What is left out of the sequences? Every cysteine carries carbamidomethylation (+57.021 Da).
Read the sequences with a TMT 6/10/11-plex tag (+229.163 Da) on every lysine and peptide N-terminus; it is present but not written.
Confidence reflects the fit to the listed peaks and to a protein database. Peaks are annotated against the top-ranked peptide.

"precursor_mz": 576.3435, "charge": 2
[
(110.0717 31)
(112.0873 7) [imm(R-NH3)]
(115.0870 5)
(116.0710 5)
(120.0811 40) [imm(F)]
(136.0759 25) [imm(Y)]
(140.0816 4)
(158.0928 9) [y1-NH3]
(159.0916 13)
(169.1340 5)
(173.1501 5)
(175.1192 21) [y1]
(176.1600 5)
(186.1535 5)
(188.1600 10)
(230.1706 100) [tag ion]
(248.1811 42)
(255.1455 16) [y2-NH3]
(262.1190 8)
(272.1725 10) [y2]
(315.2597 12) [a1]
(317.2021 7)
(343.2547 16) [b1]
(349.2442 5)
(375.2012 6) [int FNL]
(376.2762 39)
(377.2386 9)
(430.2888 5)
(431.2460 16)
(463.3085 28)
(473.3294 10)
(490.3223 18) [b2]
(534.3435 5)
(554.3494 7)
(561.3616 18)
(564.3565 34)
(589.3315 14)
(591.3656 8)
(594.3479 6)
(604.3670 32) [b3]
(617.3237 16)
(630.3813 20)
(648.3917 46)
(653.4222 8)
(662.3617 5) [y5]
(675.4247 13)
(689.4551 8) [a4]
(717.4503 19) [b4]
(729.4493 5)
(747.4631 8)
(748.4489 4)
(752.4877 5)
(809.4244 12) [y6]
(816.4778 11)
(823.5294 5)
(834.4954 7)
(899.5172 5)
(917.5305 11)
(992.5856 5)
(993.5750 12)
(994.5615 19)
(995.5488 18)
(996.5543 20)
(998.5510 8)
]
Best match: IFNLYPR
Match probability: 0.99
PTMs: only the fixed ones
Calculated monoisotopic mass: 1150.6702 Da
Intensity explained: 37%
Cleavages seen: 6 of 6
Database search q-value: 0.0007
Measured neutral mass: 1150.672 Da
Order not fixed by the main ion series: none

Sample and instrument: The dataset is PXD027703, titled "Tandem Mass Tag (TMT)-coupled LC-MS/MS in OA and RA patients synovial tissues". Taxon: Homo sapiens. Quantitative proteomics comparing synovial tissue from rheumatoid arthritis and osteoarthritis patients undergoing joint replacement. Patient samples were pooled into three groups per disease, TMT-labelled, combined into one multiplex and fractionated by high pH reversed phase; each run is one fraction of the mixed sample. Conditions of this sample: run type: fraction series; material: synovial tissue; mixed groups: rheumatoid arthritis pools and osteoarthritis pools; extract: high pH reversed-phase peptide fraction. Digestion protease: trypsin. Measured on Q Exactive (HCD).